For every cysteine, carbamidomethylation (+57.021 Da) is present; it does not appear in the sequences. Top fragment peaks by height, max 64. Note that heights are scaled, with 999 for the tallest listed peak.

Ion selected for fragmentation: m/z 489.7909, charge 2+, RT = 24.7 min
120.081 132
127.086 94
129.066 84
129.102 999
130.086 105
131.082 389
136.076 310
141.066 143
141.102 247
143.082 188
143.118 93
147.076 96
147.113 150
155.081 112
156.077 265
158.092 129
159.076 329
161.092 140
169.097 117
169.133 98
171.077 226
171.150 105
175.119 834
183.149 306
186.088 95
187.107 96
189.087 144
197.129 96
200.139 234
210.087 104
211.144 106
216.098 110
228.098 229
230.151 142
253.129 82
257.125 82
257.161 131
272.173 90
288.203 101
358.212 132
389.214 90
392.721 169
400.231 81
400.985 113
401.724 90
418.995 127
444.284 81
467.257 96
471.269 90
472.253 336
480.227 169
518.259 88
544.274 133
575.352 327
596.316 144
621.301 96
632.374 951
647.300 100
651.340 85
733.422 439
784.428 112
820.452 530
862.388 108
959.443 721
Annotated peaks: 156.077 -> y1
Best hit: KPVIAAVSGH 0.35; other 0.65

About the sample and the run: Derived from Sporothrix sp. Peptides were generated by digestion with trypsin. Measured on Orbitrap Exploris 480 (HCD).